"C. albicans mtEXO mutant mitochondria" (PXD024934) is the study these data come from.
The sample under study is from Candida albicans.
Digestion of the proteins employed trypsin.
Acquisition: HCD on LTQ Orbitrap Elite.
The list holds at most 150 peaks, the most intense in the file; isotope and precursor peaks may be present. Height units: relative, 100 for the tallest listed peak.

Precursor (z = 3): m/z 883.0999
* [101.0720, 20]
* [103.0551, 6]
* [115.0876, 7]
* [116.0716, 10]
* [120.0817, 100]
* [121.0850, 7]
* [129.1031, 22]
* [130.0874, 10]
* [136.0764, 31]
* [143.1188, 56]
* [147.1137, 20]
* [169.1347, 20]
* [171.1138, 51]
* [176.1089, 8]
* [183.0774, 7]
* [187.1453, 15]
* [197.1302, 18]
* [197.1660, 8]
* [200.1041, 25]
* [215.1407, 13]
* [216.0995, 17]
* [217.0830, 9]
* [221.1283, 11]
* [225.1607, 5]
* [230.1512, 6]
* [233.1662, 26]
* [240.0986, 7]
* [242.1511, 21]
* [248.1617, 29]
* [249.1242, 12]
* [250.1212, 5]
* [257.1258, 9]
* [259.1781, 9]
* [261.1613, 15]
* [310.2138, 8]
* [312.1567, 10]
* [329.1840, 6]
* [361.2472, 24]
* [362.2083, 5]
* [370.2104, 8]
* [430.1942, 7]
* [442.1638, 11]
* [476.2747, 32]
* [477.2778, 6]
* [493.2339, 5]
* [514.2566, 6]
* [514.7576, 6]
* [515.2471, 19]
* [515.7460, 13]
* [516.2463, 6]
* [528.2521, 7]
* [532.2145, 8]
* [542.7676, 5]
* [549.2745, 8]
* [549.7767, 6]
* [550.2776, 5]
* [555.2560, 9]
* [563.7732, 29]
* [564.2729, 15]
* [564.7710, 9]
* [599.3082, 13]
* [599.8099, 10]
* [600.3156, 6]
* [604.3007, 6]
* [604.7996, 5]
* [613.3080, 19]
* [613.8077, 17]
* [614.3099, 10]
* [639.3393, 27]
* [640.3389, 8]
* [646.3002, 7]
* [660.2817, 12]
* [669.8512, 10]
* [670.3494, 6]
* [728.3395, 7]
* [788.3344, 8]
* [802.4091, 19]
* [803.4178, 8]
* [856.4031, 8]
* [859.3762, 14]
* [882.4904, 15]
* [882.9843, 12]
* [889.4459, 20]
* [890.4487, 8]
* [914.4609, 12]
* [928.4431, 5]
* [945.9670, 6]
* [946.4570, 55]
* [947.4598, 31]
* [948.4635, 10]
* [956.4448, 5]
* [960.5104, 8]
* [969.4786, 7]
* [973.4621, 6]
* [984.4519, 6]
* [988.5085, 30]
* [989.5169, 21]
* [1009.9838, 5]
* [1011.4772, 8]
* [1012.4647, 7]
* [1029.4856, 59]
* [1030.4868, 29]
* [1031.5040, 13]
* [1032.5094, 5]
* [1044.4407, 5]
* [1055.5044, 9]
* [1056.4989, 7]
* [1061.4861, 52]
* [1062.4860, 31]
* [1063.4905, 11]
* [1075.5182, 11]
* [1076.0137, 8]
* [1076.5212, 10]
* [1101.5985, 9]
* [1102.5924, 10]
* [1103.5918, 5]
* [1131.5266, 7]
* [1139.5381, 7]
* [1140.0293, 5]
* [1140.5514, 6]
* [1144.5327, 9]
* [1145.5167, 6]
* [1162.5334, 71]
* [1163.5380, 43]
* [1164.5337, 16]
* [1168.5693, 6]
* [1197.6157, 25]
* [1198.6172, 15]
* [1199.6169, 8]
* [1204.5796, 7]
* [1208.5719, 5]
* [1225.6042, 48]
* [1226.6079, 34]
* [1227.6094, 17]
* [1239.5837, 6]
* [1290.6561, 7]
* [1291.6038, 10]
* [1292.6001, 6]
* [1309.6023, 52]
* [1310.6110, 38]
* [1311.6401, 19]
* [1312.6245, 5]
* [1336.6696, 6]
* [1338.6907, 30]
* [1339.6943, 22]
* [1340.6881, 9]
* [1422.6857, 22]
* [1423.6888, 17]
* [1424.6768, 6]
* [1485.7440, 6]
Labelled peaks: 147.1137 is y1; 248.1617 is y2; 361.2472 is y3; 476.2747 is y4; 639.3393 is y5; 802.4091 is y6; 946.4570 is y8; 1061.4861 is y9; 1162.5334 is y10; 1309.6023 is y11; 1422.6857 is y12; 1075.5182 is y18^2; 1139.5381 is y19^2; 171.1138 is b2; 242.1511 is b3; 370.2104 is b4; 914.4609 is b8; 1029.4856 is b9; 515.2471 is b9^2; 563.7732 is b10^2; 1225.6042 is b11; 613.3080 is b11^2; 1338.6907 is b12; 669.8512 is b12^2; 129.1031 is y1-18; 130.0874 is y1-17; 230.1512 is y2-18; 116.0716 is y2-17^2; 928.4431 is y8-18; 1144.5327 is y10-18; 1145.5167 is y10-17; 1291.6038 is y11-18; 646.3002 is y11-18^2; 1011.4772 is b9-18; 1012.4647 is b9-17; 555.2560 is b10-17^2; 1208.5719 is b11-17; 604.3007 is b11-18^2; 143.1188 is a2; 1197.6157 is a11; 169.1347 is int PV-28; 187.1453 is int LT-28; 197.1302 is int PV; 200.1041 is int AQ; 215.1407 is int LT; 217.0830 is int TD; 221.1283 is int FT-28; 233.1662 is int LF-28; 249.1242 is int FT; 257.1258 is int QQ; 261.1613 is int LF; 310.2138 is int PVL; 312.1567 is int DPV; 362.2083 is int LFT; 442.1638 is int YYD; 493.2339 is int YDLT; 101.0720 is immonium Q; 120.0817 is immonium F; 136.0764 is immonium Y; 121.0850 is immonium F M+1; 477.2778 is y4 M+1; 515.7460 is b9^2 M+1; 516.2463 is b9^2 M+2; 564.2729 is b10^2 M+1; 564.7710 is b10^2 M+2; 604.7996 is b11-18^2 M+1; 613.8077 is b11^2 M+1; 614.3099 is b11^2 M+2; 640.3389 is y5 M+1; 670.3494 is b12^2 M+1; 803.4178 is y6 M+1; 947.4598 is y8 M+1; 948.4635 is y8 M+2; 1030.4868 is b9 M+1; 1062.4860 is y9 M+1; 1063.4905 is y9 M+2; 1076.0137 is y18^2 M+1; 1076.5212 is y18^2 M+2; 1163.5380 is y10 M+1; 1164.5337 is y10 M+2; 1198.6172 is a11 M+1; 1199.6169 is a11 M+2; 1226.6079 is b11 M+1; 1227.6094 is b11 M+2; 1292.6001 is y11-18 M+1; 1310.6110 is y11 M+1; 1339.6943 is b12 M+1; 1340.6881 is b12 M+2; 1423.6888 is y12 M+1
Possible identities:
1. GLAQQMERDPVLFTDGSYYDLTK (confidence 0.99)
Chemical formula: C117H179N29O39S; Intensity explained: 77%; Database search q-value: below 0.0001; Protein match: Acyl-coenzyme A oxidase (POX1-3, Q5AJD9); Order not shown by the fragments: G1-L2, M6-R8, G16-S17